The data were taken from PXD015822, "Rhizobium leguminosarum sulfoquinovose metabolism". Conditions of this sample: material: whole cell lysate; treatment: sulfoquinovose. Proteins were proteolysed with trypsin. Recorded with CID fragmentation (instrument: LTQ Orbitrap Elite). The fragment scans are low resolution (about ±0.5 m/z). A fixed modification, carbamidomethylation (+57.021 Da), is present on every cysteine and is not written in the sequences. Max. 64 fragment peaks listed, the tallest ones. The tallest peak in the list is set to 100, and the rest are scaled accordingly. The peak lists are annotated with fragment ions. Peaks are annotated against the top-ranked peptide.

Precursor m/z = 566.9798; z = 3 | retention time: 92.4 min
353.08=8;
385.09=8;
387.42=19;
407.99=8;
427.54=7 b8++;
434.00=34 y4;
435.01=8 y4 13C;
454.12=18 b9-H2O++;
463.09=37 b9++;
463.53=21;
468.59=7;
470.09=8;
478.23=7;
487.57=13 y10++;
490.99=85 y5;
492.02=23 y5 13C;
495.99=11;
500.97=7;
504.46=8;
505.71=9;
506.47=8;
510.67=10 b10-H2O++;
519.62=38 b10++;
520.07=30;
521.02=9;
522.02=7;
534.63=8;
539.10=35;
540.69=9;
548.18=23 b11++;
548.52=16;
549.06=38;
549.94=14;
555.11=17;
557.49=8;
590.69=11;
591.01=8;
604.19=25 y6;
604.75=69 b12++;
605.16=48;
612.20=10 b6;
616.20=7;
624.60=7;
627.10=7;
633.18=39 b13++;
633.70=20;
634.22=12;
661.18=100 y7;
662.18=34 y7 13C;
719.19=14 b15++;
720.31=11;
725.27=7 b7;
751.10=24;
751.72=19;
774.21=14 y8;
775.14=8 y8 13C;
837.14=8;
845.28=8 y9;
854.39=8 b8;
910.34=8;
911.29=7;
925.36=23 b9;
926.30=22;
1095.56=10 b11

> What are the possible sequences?
KVLDGVLEAIGLGGDDK (99%)